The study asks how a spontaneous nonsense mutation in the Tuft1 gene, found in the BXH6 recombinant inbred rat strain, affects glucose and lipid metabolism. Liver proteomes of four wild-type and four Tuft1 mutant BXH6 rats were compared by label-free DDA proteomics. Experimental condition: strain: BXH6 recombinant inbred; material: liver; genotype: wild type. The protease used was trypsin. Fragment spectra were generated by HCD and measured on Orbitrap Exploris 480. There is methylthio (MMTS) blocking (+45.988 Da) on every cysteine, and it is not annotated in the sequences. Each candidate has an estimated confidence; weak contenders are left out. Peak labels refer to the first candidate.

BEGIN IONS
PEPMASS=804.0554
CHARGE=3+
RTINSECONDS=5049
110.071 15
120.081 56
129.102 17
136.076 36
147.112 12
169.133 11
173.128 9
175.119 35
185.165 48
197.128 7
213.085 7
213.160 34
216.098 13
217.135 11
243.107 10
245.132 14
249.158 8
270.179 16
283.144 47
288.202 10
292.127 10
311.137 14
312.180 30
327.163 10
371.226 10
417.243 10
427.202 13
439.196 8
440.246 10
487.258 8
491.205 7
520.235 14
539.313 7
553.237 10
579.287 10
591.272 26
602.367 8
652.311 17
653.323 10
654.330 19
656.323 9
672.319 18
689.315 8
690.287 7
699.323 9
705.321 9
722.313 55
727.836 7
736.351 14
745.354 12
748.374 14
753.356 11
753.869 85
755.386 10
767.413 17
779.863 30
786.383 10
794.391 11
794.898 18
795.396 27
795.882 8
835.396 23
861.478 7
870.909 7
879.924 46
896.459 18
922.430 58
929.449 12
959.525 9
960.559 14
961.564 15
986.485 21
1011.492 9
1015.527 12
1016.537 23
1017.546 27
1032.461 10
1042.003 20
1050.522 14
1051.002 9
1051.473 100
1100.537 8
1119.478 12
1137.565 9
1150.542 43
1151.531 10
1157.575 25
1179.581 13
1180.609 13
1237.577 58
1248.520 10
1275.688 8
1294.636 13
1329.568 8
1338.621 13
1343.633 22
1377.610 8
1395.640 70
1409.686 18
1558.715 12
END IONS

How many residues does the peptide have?
Peptide length = 21 residues.

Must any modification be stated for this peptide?
None.

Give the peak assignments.
ion	m/z
y1 +R	175.12
y2 +H	312.18
y3 +D	427.20
y5 +NL	654.33
y6 +I	767.41
y7 +E	896.46
y9 +GF	1100.54
y10 +G	1157.58
y10^2	579.29
y12 +GE	1343.63
y12^2	672.32
y13^2 +Q	736.35
y14 +S	1558.72
y14^2	779.86
y16^2 +SI	879.92
y17^2 +V	929.45
y18^2 +N	986.49
y19^2 +Q	1050.52
b2 +FY	311.14
b3 +Q	439.20
b4 +N	553.24
b5 +V	652.31
y13-NH3^2	727.84
y16-H2O^2	870.91
y19-NH3^2	1042.00
b6-NH3	722.31
b7-NH3	835.40
b8-NH3	922.43
a2	283.14
imm(H)	110.07
imm(F)	120.08
imm(Y)	136.08

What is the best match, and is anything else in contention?
FYQNVSISQGEGGFEINLDHR (prob. 99%)